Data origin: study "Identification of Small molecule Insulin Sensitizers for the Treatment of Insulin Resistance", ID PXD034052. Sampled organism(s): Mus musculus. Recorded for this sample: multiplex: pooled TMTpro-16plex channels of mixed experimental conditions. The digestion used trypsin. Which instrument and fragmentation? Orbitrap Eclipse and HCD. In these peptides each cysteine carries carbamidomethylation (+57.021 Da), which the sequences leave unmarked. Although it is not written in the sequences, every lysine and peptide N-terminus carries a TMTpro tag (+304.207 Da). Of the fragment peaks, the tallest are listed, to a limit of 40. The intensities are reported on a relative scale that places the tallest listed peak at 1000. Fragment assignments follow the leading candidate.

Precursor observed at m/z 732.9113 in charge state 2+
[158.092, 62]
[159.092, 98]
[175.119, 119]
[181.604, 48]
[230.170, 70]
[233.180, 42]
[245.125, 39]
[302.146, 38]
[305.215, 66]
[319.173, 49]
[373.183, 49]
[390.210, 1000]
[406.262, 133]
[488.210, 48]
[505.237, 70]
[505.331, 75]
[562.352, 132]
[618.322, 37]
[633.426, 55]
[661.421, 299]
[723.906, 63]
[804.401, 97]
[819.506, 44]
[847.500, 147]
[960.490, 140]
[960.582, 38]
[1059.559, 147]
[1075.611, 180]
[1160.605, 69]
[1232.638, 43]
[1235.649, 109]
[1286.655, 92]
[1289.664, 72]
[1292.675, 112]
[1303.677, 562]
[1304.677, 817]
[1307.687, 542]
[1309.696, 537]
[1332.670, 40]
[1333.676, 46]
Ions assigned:
* 175.12 = y1
* 319.17 = y3
* 390.21 = y4
* 505.24 = y5
* 618.32 = y6
* 804.40 = y7
* 960.49 = y9
* 1059.56 = y10
* 406.26 = b1
* 505.33 = b2
* 562.35 = b3
* 661.42 = b4
* 847.50 = b5
* 960.58 = b6
* 1075.61 = b7
* 158.09 = y1-NH3
* 245.13 = y2-NH3
* 302.15 = y3-NH3
* 373.18 = y4-NH3
* 488.21 = y5-NH3
* 633.43 = a4
* 819.51 = a5
* 723.91 = prec-H2O^2
* 159.09 = immonium W
* 305.22 = whole tag
Leading candidate: TVGVWIDAGSR (prob. 99%)
Modified residues: only the fixed ones; Calculated mass: 1463.8057 Da; Mass error: +1.6 ppm; Bonds covered: 9 of 10; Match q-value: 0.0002; Neutral mass: 1463.808 Da; Specificity: one end was not made by the enzyme